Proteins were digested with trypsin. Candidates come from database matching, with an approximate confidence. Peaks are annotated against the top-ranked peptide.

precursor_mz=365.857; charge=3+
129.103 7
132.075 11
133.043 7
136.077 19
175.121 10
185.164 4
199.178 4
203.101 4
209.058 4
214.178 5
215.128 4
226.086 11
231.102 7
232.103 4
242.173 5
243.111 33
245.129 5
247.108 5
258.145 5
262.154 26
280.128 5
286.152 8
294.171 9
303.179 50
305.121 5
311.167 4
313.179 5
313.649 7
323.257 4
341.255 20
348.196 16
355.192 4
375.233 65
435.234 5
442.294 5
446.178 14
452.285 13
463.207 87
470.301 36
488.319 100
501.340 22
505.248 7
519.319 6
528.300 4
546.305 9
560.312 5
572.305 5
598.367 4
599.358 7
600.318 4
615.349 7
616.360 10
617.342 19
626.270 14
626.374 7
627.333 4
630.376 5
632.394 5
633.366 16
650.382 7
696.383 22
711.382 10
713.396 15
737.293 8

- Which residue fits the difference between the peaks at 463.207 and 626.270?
  The observed gap, 163.063, agrees with the residue mass of tyrosine (Y), 163.063.

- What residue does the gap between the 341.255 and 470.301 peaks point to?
  The step is 129.046; glutamate (E) has residue mass 129.043 and matches it.

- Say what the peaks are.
  175.12 [y1], 303.18 [y2], 463.21 [y3], 626.27 [y4], 341.26 [b3], 470.30 [b4], 633.37 [b5], 286.15 [y2-NH3], 446.18 [y3-NH3], 305.12 [y4-NH3^2+], 737.29 [y5-H2O], 452.29 [b4-H2O], 615.35 [b5-H2O], 133.04 [Imm-C(cam)], 136.08 [Imm-Y]

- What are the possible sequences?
  KLVEYC(+57.02)QR
Confidence: firm, 99%

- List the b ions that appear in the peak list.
  b3, b4 and b5.

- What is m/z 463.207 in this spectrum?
  Ion: y3. m/z: 463.207. Corresponds to the last 3 residues (CQR), charge 1+.

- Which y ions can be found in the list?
  y1, y2, y3 and y4.